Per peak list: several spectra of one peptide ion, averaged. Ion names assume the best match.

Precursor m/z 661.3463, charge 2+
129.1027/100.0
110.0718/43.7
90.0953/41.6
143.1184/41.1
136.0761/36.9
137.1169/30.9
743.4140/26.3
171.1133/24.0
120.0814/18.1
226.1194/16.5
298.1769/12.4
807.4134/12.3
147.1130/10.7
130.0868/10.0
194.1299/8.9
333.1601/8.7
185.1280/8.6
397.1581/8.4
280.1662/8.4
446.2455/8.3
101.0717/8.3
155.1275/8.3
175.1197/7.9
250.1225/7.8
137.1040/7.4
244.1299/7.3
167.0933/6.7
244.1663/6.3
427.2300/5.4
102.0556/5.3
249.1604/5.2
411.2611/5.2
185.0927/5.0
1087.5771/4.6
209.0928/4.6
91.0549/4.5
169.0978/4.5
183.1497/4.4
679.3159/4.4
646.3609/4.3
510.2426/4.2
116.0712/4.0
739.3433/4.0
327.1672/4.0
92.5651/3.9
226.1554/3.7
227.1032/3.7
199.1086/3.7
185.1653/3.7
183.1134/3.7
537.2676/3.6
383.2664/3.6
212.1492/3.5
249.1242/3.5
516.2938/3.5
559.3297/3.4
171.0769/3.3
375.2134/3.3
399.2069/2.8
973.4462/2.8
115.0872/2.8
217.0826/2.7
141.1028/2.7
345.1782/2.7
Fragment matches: y1-H2O = 129.1027 | a2 = 143.1184 | y7-CH4SO = 743.4140 | b2 = 171.1133 | y7 = 807.4134 | y1 = 147.1130 | y1-NH3 = 130.0868 | y3-CH4SO = 333.1601 | y3 = 397.1581 | y4-CH4SO = 446.2455 | y2 = 250.1225 | a3 = 244.1663 | y10-CH4SO = 1087.5771 | y6-CH4SO = 646.3609 | y4 = 510.2426 | y5-CH4SO = 559.3297
Proposed peptide: AVTDKPSLLM[Oxidation]CK
Match probability: 0.99
Alternative assignments: none close
PTMs: oxidation on M10
Formula: C56H100N14O18S2
Calculated monoisotopic mass: 1320.6781 Da
Share of listed intensity explained: 42%
From protein: Transketolase 1 (tktA, P27302)
Residues: 233-244
Residues whose order the peaks leave open: A1-V2, T3-K5, P6-L8

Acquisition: Species sampled: Escherichia coli. Fragmentation = HCD.